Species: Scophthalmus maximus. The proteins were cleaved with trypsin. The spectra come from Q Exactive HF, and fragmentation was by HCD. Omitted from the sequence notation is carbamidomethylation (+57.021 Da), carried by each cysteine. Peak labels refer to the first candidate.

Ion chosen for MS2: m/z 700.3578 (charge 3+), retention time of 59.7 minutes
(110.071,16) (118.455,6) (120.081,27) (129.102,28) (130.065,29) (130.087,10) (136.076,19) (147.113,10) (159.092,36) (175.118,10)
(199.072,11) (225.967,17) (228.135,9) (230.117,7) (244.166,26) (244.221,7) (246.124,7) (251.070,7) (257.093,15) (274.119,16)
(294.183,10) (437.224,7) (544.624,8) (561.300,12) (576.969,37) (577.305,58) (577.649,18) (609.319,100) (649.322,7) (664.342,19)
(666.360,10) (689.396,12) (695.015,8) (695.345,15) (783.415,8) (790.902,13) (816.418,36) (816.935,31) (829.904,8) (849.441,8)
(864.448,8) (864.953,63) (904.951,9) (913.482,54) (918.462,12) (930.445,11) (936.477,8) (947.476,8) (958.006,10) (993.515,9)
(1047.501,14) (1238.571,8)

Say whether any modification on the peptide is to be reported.
No, none to report.

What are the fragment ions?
{"147.11": "y1", "244.17": "y2", "561.30": "y5", "689.40": "y6", "918.46": "y8", "1047.50": "y9", "816.42": "y14^2", "864.95": "y15^2", "576.97": "y15^3", "913.48": "y16^2", "609.32": "y16^3", "274.12": "b2", "129.10": "y1-18", "130.09": "y1-17", "904.95": "y16-17^2", "246.12": "a2", "666.36": "internal-PPPFNI", "120.08": "F immonium", "136.08": "Y immonium", "159.09": "W immonium", "577.31": "y15^3+i"}

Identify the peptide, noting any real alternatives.
WSPPPFNILENDKGPYPK
Reliability: firm